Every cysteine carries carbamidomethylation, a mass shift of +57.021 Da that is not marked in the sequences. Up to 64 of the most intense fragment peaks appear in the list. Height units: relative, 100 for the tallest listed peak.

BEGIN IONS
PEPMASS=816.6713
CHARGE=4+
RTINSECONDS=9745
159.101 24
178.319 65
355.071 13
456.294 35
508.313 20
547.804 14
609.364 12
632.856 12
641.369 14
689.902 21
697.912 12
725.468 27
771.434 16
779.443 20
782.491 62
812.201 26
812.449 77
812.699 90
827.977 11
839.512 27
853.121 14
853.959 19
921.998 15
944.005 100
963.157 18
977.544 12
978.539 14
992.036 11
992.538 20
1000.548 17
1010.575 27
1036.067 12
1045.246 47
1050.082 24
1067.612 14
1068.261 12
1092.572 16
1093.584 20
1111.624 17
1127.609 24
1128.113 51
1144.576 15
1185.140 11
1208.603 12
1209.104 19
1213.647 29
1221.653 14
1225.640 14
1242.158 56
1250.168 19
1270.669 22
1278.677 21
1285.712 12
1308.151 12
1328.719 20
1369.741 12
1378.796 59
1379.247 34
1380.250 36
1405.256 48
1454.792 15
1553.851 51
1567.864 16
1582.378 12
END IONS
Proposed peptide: LTFGLTAQQDEIKTGVYTVDEIFDFTRR
Reliability: 0.30
Next best: LTFGITAQQDEIKTGVYTVDEIFDFTRR (0.30)
These differ only by I and L, which have the same mass.
Matched peaks (first sequence): 159.10 z1; 1144.58 z19++; 1208.60 z20++; 1308.15 z22++; 977.54 c9; 1092.57 c10; 978.54 c9 13C; 1093.58 c10 13C; 1209.10 z20++ 13C

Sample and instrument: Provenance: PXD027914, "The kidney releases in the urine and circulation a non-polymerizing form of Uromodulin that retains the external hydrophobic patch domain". Conditions of this sample: organism: Homo sapiens; method: Orbitrap Fusion Lumos, trypsin digest, EThcD. Protein cleavage by trypsin. Acquired with EThcD fragmentation.